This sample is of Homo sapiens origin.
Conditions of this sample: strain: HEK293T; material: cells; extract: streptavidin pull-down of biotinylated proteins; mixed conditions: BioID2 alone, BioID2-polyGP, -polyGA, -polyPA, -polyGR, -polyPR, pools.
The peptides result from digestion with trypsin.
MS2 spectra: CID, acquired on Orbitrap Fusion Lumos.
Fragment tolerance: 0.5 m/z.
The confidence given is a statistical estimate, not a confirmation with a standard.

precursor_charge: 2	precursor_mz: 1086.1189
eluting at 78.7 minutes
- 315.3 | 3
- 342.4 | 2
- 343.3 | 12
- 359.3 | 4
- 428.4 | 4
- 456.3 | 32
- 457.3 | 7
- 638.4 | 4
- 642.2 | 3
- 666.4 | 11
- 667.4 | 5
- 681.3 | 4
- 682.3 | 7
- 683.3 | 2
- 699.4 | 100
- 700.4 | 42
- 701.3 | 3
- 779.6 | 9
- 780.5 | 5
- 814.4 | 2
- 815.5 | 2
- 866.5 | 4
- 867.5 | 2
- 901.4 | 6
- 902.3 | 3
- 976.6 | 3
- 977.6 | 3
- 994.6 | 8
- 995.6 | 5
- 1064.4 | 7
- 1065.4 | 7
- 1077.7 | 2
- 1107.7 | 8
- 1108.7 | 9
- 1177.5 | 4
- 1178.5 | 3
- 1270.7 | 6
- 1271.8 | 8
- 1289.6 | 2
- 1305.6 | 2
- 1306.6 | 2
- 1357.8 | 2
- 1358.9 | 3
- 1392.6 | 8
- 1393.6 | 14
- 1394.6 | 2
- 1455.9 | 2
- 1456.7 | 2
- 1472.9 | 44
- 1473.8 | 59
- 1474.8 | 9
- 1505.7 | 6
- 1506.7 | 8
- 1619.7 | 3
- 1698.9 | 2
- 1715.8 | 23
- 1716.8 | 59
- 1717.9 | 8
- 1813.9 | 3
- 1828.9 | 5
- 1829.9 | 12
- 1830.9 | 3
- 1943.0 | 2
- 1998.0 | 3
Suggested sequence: [TMT6plex]-LLPILSQIYSDGPGEALR
Match probability: 99%
Mods: a TMT 6/10/11-plex tag on the N-terminus
Elemental formula: C96[13C]4H164N23[15N]O29
Monoisotopic mass: 2170.2201 Da
Precursor error: +1.5 ppm
Share of listed intensity explained: 63%
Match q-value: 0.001
Protein: ATP-dependent RNA helicase DDX3X (DDX3X, O00571)
Location: 235-252
Fragment matches:
a1	315.3
b1	343.3
y3	359.3
a2	428.4
b2	456.3
b2 M+1	457.3
a4	638.4
b4	666.4
b4 M+1	667.4
y7-H2O	681.3
y7-NH3	682.3
y7-NH3 M+1	683.3
y7	699.4
y7 M+1	700.4
b5	779.6
b5 M+1	780.5
y8	814.4
b6	866.5
b6 M+1	867.5
y9	901.4
y9 M+1	902.3
b7-H2O	976.6
b7	994.6
b7 M+1	995.6
y10	1064.4
b8	1107.7
y11	1177.5
y11 M+1	1178.5
b9	1270.7
b10	1357.8
y13	1392.6
b11-NH3	1455.9
b11-NH3 M+1	1456.7
b11	1472.9
y14	1505.7
y16-NH3	1698.9
y16	1715.8
y17	1828.9